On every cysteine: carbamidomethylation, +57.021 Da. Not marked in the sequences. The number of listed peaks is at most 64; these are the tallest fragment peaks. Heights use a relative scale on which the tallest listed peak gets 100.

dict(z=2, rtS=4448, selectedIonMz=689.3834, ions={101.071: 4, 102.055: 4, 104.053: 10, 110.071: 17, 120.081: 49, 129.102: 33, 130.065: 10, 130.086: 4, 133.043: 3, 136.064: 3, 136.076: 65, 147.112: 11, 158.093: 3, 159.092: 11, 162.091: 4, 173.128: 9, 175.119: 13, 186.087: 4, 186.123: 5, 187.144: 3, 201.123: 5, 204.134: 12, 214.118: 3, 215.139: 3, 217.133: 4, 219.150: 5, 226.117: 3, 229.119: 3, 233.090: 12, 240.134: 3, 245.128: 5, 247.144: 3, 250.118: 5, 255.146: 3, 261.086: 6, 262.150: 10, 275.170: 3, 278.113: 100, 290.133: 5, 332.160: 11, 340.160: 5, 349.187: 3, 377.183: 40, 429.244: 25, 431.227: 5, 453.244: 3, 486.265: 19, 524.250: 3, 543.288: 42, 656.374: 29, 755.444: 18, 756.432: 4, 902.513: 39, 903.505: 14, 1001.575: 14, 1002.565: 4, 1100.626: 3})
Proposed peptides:
#1 YNVVFVLGGPGAGK, 99%
Calculated mass: 1376.7452 Da
Explained intensity: 73%
Species: Dreissena polymorpha
Measured neutral mass: 1376.752 Da
Order not shown by the fragments: Y1-N2, P10-G11
Interpreted peaks: 147.11 y1 | 204.13 y2 | 275.17 y3 | 429.24 y5 | 486.27 y6 | 543.29 y7 | 656.37 y8 | 755.44 y9 | 902.51 y10 | 1001.58 y11 | 278.11 b2 | 377.18 b3 | 129.10 y1-H2O | 130.09 y1-NH3 | 186.12 y2-H2O | 261.09 b2-NH3 | 250.12 a2 | 349.19 a3 | 186.09 internal GAG | 214.12 internal NV | 219.15 internal VF-CO | 226.12 internal PGA | 247.14 internal VF | 120.08 imm(F) | 136.08 imm(Y)

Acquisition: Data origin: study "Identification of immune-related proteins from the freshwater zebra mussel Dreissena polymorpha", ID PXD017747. The biological material was derived from Dreissena polymorpha. Protease: trypsin. The spectra were recorded on Q Exactive HF.